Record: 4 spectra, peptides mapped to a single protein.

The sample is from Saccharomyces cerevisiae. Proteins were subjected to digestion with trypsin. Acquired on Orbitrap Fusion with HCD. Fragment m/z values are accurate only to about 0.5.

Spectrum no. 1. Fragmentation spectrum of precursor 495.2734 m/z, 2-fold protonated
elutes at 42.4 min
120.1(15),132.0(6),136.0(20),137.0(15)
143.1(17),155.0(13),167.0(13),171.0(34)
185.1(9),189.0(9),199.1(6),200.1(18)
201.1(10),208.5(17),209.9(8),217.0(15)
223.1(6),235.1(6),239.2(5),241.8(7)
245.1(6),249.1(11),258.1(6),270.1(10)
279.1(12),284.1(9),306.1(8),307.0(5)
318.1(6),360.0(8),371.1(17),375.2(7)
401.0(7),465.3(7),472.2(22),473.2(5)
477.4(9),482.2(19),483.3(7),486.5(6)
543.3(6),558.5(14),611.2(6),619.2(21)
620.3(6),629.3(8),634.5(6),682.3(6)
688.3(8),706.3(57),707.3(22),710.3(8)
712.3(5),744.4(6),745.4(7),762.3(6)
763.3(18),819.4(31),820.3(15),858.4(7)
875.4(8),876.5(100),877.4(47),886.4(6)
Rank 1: IGLSFTTDK(+8.01) (very high, 99%)
Interpreted peaks:
120.1	immonium F
143.1	a2
155.0	y1
171.0	b2
270.1	y2
284.1	b3
371.1	y3 or b4
472.2	y4
473.2	y4 isotope
619.2	y5 or b6
688.3	y6-H2O
706.3	y6
707.3	y6 isotope
819.4	y7
820.3	y7 isotope
858.4	y8-H2O
876.5	y8
877.4	y8 isotope

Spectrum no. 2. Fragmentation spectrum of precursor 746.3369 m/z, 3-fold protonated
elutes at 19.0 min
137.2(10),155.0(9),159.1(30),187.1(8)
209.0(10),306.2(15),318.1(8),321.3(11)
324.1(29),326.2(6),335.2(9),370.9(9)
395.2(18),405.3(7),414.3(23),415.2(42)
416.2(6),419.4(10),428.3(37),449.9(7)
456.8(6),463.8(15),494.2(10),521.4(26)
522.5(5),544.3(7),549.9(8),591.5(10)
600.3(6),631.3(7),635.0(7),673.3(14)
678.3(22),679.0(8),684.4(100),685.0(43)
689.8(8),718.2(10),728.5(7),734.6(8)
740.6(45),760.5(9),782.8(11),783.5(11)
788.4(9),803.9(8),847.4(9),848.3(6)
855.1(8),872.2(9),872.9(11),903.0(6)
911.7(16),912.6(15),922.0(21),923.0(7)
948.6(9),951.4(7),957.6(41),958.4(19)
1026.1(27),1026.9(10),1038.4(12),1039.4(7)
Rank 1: SVHAVHSHADGTSYDEEPYK(+8.01) (very high, 99%)
Interpreted peaks:
137.2	y1-H2O
155.0	y1
159.1	a2
187.1	b2
306.2	b3-H2O
318.1	y2
324.1	b3
395.2	b4
415.2	y3
416.2	y3 isotope
428.3	b8++
463.8	b9++
494.2	b5
521.4	b10++
544.3	y4
549.9	b11++
591.5	b12-H2O++
600.3	b12++
631.3	b6
673.3	y5
684.4	y18+++
740.6	prec-H2O+++
760.5	y13++
782.8	b15++
788.4	y6
803.9	y14++
847.4	b16++
872.2	y15++
903.0	b17-H2O++
922.0	y16++
948.6	y17-H2O++
951.4	y7
957.6	y17++
1026.1	y18++
1038.4	y8
1039.4	y8 isotope

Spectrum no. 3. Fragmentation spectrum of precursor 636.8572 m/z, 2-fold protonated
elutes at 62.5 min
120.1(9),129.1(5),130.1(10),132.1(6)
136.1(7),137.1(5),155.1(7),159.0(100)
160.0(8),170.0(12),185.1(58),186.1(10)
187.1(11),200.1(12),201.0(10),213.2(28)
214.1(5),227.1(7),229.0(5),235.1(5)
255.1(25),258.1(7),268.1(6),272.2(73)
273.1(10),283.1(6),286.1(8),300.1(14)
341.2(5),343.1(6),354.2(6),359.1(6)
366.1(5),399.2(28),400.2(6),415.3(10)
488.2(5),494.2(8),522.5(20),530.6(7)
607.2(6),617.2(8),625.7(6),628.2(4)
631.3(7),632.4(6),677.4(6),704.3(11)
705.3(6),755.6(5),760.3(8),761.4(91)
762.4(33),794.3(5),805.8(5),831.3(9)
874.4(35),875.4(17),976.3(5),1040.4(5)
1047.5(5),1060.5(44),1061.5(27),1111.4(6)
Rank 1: LVWIGSSDFLK(+8.01) (very high, 99%)
Interpreted peaks:
120.1	immonium F
155.1	y1
159.0	immonium W
185.1	a2
213.2	b2
268.1	y2
300.1	y5-H2O++
399.2	b3
400.2	b3 isotope
415.3	y3
494.2	b4-H2O
617.2	y5
704.3	y6
761.4	y7
762.4	y7 isotope
874.4	y8
875.4	y8 isotope
1060.5	y9
1061.5	y9 isotope

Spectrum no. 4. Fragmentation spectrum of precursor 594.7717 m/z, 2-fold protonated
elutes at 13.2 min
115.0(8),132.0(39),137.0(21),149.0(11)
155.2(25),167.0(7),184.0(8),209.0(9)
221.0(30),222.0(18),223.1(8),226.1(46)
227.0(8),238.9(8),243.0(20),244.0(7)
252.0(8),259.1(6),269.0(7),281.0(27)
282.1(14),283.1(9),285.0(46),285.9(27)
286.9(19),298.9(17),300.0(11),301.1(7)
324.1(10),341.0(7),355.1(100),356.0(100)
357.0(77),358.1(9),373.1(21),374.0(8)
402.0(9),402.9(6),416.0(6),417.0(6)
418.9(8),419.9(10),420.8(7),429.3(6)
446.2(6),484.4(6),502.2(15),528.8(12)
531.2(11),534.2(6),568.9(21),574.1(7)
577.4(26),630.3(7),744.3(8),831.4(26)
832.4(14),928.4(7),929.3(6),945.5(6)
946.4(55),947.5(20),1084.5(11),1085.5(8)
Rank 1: NQDSNQEFAK(+8.01) (very high, 99%)
Interpreted peaks:
137.0	y1-H2O
155.2	y1
209.0	y2-NH3
226.1	y2
243.0	b2
341.0	b3-NH3
355.1	y3-H2O
358.1	b3
373.1	y3 or y6++
502.2	y4
531.2	a5
630.3	y5
744.3	y6
831.4	y7
832.4	y7 isotope
928.4	y8-H2O
945.5	b8-H2O
946.4	y8
947.5	y8 isotope

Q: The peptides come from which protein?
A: Dolichyl-diphosphooligosaccharide--protein glycosyltransferase subunit WBP1 (WBP1, P33767).

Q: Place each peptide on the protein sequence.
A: LVWIGSSDFLK (229-239), NQDSNQEFAK (242-251), SVHAVHSHADGTSYDEEPYK (266-285), IGLSFTTDK (362-370).

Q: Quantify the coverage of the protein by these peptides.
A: Coverage by residue: 50 of 430 (12%).